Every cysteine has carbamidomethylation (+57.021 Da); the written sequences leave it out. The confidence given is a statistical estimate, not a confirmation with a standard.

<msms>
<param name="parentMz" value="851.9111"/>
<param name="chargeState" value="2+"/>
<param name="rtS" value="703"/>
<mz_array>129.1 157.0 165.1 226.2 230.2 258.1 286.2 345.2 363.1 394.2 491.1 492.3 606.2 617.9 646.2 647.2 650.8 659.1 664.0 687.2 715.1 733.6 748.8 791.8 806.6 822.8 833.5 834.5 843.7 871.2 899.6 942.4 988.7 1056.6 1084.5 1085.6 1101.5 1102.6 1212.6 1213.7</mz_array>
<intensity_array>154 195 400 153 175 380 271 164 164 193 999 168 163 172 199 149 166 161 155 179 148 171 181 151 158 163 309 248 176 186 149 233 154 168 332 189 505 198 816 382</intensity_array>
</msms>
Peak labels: y_1-H2O = 129.1 | a_2 = 258.1 | b_2 = 286.2 | y_3 = 394.2 | y_4 = 491.1 | y_4 M+1 = 492.3 | b_9 = 899.6 | a_10 = 942.4 | b_11 = 1084.5 | b_11 M+1 = 1085.6 | b_12 = 1212.6 | b_12 M+1 = 1213.7
Best hit: (+42.01)-SRPSSTGPSANKPCSK
Confidence: probable
Modifications: acetylation on the N-terminus | Chemical formula: C68H115N23O26S | Calculated monoisotopic mass: 1701.8104 Da | Precursor mass error: -1.6 ppm | Explained intensity: 44% | Cleavages seen: 5 of 15 | Protein: E3 ubiquitin-protein ligase SIAH2 (SIAH2, O43255) | Location: 2-17 | Precursor neutral mass: 1701.808 Da | Stretches of unproven order: S1-R2, P3-S9, A10-N11, C14-K16

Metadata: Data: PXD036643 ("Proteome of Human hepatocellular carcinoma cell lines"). Sample species: Homo sapiens. Experimental condition: run type: fraction series; strain: HCCLM3; material: cultured cells; health: hepatocellular carcinoma; medium: DMEM with 10% fetal bovine serum; extract: whole-cell lysate tryptic peptides, high-pH reversed-phase fractionated; fraction: 4. The proteins were cleaved with trypsin. Spectra were acquired by HCD fragmentation; the instrument was Q Exactive HF. Fragment m/z values are accurate only to about 0.5.